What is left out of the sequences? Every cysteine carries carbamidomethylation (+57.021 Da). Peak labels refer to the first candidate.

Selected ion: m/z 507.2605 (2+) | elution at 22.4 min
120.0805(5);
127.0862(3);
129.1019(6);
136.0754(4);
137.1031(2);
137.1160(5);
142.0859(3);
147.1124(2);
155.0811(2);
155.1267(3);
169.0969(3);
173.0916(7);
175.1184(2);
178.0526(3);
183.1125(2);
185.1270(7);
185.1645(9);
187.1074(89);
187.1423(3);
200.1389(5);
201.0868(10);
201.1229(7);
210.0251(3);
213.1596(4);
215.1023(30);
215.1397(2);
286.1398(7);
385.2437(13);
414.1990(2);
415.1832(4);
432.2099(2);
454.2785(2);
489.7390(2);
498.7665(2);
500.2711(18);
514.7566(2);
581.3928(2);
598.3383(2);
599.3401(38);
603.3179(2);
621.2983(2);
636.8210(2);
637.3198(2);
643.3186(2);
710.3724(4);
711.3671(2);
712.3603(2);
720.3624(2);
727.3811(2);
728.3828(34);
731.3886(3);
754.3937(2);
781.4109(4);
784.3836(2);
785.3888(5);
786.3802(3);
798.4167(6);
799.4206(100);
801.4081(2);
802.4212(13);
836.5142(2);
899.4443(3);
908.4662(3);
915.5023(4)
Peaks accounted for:
y1 185.1270
y3 385.2437
y4 500.2711
y5 599.3401
y6 728.3828
y7 799.4206
b2 215.1023
b3 286.1398
b4 415.1832
y6-H2O 710.3724
y7-H2O 781.4109
a2 187.1074
AE-CO internal 173.0916
TV-H2O internal 183.1125
AE internal 201.0868
TV internal 201.1229
ID: DVAEVDTVR[Label:13C(6)15N(4)] - firm, 99%
Theoretical neutral mass: 1012.5065 Da
Bonds covered: 6 of 8
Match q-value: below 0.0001
Source protein: Plectin (PLEC, Q15149)

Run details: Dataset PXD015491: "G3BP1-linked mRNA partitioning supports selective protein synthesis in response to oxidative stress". Sample source (organism): Homo sapiens. Sample details: strain: PC-3; material: cells; extract: streptavidin pull-down of APEX-biotinylated proteins; silac mix: light empty-vector APEX control and heavy APEX-G3BP1. The peptides result from digestion with trypsin. Instrument used: Orbitrap Fusion Lumos. Fragmentation used: HCD.